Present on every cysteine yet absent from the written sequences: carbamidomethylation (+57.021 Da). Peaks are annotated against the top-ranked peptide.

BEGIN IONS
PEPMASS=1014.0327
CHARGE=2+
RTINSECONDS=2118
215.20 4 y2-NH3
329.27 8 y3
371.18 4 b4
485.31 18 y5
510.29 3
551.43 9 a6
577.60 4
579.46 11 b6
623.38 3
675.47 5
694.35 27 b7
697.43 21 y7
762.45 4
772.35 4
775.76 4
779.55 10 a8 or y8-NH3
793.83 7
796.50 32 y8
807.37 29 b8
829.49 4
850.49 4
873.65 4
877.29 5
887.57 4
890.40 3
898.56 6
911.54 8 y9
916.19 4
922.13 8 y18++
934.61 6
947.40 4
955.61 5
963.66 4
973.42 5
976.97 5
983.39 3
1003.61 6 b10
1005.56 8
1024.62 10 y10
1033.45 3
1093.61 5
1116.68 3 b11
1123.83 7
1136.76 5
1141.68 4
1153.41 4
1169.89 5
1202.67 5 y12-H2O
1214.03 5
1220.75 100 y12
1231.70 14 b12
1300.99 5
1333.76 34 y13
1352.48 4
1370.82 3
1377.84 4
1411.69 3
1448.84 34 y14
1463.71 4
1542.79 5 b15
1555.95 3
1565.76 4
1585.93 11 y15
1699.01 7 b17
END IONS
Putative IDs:
#1 ALADAHDLPVLDVPDGVPGR, probability 99%
PTMs: none
Elemental formula: C89H143N25O29
Calculated monoisotopic mass: 2026.0484 Da
Backbone bonds with an ion: 12 of 19
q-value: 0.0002
Precursor neutral mass: 2026.051 Da

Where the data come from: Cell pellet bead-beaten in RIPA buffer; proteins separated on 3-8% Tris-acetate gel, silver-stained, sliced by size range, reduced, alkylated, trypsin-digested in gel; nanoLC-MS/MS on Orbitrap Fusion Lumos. Recorded for this sample: run type: fraction series; organism: Candidatus Nanohaloarchaeum antarcticus with Halorubrum lacusprofundi (enrichment co-culture); material: cells (whole cell protein extract); extract: SDS-PAGE gel slice, in-gel trypsin digest; fraction: gel slice 52-95 kDa. Protease for the digest: trypsin. For these measurements the instrument was Orbitrap Fusion Lumos. Fragment m/z values are accurate only to about 0.5.